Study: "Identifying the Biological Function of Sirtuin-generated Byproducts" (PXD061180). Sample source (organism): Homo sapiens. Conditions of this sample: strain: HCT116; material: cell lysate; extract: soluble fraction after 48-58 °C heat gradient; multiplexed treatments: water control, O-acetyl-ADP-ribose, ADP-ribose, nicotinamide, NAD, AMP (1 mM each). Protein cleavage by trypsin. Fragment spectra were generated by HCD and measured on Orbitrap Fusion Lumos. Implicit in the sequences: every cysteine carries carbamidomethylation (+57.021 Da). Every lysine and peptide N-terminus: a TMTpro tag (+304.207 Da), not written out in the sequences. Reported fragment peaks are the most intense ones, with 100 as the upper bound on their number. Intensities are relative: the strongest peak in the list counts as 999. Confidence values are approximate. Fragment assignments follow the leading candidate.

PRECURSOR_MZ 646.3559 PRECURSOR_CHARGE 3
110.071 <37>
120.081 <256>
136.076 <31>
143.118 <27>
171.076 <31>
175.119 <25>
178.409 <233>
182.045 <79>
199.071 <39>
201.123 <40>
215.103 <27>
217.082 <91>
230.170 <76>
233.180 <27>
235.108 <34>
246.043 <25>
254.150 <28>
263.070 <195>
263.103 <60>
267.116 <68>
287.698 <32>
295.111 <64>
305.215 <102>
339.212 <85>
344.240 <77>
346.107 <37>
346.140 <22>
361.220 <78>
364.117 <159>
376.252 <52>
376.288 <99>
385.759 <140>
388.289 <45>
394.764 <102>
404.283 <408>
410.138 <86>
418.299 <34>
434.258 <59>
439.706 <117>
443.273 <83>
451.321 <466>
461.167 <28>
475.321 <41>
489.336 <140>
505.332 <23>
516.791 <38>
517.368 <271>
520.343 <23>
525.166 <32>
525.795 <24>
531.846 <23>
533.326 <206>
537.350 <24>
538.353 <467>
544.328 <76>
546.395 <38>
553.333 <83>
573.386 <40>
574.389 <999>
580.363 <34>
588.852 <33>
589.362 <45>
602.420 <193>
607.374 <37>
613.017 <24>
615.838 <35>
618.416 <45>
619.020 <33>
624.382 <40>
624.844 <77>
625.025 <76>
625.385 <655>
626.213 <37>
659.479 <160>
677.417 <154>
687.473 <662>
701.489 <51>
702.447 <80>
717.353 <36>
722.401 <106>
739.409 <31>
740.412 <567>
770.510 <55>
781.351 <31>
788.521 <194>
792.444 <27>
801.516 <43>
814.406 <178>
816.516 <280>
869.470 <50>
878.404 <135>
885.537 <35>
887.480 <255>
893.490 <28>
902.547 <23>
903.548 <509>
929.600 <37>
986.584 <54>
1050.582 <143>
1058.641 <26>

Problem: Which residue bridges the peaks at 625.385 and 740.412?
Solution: Spacing 115.027 -> aspartate (D), residue mass 115.027.

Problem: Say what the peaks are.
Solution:
mz,ion
120.081,immonium F
199.071,internal TD-H2O
217.082,internal TD
235.108,internal FD-CO
263.070,internal DM[+15.9949]
263.103,internal FD
267.116,internal M[+15.9949]F-CO
295.111,internal M[+15.9949]F
305.215,whole tag
346.107,internal TDM[+15.9949]-H2O
364.117,internal TDM[+15.9949]
376.288,a1
404.283,b1
410.138,internal DM[+15.9949]F
451.321,y1
517.368,b2
520.343,y2-H2O
525.166,internal DM[+15.9949]FD
538.353,y2
546.395,a3
574.389,b3
607.374,y3-H2O
625.025,precursor-CH4SO 3+
625.385,y3
659.479,a4
687.473,b4
722.401,y4-H2O
740.412,y4
770.510,b5-H2O
788.521,b5
869.470,y5-H2O
885.537,b6-H2O
887.480,y5
903.548,b6
986.584,b7-CH4SO
1050.582,b7

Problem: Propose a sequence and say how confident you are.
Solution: VLGITDM[+15.9949]FDSSK
Conf.: secure
Alternative assignments: none in contention